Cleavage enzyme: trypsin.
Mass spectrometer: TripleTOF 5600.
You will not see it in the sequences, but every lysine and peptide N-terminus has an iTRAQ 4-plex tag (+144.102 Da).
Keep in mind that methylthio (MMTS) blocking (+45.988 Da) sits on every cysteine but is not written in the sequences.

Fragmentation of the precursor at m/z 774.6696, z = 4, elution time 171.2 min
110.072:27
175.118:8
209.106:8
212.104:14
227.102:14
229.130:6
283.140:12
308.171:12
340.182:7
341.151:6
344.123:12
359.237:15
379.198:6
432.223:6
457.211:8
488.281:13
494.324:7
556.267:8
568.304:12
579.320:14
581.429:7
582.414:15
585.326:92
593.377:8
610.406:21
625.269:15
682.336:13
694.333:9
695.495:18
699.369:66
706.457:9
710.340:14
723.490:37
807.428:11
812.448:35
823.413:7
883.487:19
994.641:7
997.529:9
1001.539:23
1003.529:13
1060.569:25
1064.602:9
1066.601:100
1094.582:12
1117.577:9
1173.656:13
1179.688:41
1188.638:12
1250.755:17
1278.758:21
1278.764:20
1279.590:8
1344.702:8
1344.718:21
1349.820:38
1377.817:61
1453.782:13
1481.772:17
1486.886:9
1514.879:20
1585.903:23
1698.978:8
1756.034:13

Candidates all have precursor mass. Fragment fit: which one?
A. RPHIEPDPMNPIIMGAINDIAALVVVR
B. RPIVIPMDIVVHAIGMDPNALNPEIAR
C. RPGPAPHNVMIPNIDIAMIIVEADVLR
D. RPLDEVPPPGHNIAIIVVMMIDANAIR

Select B (RPIVIPMDIVVHAIGMDPNALNPEIAR).

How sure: 0.99
Identified fragments:
mz,ion
110.072,Imm-H
175.118,y1
227.102,internal PE
229.130,y2-17
340.182,internal PEI
344.123,internal PMD
359.237,y3
488.281,y4
494.324,b3-17
568.304,y5-17
582.414,a4
585.326,y5
593.377,b4-17
610.406,b4
682.336,y6-17
695.495,a5
699.369,y6
706.457,b5-17
723.490,b5
812.448,y7
883.487,y8
997.529,y9
1001.539,b17(2+)
1066.601,b8
1094.582,y10
1179.688,b9
1250.755,a10
1278.764,b10
1349.820,a11
1377.817,b11
1486.886,a12
1514.879,b12
1585.903,b13
1698.978,b14
1756.034,b15